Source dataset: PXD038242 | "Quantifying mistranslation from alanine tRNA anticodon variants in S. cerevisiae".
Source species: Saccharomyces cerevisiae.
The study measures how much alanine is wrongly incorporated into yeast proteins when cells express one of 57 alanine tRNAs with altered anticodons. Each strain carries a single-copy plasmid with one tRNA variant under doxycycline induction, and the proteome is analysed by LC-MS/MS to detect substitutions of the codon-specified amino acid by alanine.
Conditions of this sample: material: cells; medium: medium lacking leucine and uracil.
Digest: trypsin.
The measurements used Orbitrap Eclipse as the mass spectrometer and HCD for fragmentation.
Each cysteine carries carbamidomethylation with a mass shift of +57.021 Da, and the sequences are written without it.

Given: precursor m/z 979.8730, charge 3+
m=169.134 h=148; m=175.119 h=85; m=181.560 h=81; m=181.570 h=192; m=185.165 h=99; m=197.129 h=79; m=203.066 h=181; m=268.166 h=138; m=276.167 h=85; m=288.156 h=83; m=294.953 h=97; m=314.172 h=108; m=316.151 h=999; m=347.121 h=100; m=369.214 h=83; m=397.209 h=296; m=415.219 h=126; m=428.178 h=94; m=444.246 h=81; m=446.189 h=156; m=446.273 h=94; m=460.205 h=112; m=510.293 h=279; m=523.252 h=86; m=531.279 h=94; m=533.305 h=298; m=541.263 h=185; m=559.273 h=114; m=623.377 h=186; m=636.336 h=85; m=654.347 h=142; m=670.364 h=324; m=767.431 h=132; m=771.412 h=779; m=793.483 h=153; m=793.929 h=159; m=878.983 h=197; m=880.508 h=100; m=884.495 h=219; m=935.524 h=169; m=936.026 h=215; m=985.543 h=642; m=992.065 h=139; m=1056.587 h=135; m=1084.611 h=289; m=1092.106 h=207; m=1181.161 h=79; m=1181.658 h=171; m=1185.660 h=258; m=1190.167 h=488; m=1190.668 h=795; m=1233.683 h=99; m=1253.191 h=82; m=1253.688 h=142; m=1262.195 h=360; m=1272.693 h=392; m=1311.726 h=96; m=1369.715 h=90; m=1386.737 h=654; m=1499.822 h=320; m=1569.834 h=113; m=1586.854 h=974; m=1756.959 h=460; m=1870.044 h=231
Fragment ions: [(169.13, "int. PV-CO"), (175.12, "y1"), (197.13, "int. PV"), (203.07, "b2"), (268.17, "int. PVA"), (276.17, "y2"), (288.16, "a3"), (314.17, "int. AEL"), (316.15, "b3"), (397.21, "b4-H2O"), (415.22, "b4"), (446.27, "y3"), (510.29, "int. PVAEL"), (531.28, "a6"), (533.31, "y4"), (541.26, "b6-H2O"), (559.27, "b6"), (623.38, "int. PVAELL"), (670.36, "y5"), (767.43, "b15-H2O++"), (771.41, "y6"), (793.93, "y14++"), (878.98, "y15++"), (884.50, "y7"), (935.52, "y16++"), (936.03, "y16++ M+1"), (985.54, "y8"), (992.07, "y17++"), (1056.59, "y18++"), (1084.61, "y9"), (1092.11, "y19++"), (1181.16, "y21-H2O++"), (1181.66, "y21-H2O++ M+1"), (1185.66, "y10"), (1190.17, "y21++"), (1190.67, "y21++ M+1"), (1233.68, "y22++"), (1253.19, "y23-H2O++"), (1253.69, "y23-NH3++"), (1262.20, "y23++"), (1272.69, "y11"), (1311.73, "y24++"), (1369.72, "y12-NH3"), (1386.74, "y12"), (1499.82, "y13"), (1569.83, "y14-NH3"), (1586.85, "y14"), (1756.96, "y15"), (1870.04, "y16")]
Assignment: SDIVGSPVAELLK(+42.01)SLNSTVTITHSK(+42.01)TR - probable, 90%
Precursor mass error: +5.2 ppm | Share of listed intensity explained: 89% | Bond coverage: 24 of 26 | Organism: Saccharomyces cerevisiae | Precursor neutral mass: 2936.597 Da